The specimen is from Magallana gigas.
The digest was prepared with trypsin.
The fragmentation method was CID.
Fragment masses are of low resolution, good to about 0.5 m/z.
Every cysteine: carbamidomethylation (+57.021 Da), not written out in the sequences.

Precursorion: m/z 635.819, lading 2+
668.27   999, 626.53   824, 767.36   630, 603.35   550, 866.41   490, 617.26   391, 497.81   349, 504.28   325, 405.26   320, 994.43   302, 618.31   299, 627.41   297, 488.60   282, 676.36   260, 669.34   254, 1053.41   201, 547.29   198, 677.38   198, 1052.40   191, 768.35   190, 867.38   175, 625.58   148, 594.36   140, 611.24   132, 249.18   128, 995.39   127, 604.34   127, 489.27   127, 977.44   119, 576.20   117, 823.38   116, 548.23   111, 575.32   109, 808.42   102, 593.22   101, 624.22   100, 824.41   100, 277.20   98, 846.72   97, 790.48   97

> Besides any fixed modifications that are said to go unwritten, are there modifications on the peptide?
No reportable modification.

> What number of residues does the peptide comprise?
Number of residues: 11.

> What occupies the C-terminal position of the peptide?
K, that is, lysine.

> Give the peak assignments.
y5 = 611.24, y6 +G = 668.27, y7 +V = 767.36, y8 +V = 866.41, y9 +Q = 994.43, y9²⁺ = 497.81, b2 +YL = 277.20, b3 +Q = 405.26, b4 +V = 504.28, b5 +V = 603.35, y5-H2O = 593.22, y9-NH3 = 977.44, a2 = 249.18, a5 = 575.32, precursor-H2O²⁺ = 626.53, b5 iso1 = 604.34, y6 iso1 = 669.34, y7 iso1 = 768.35, y8 iso1 = 867.38, y9 iso1 = 995.39

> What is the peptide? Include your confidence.
YLQVVGDDAYK
Match confidence: 99%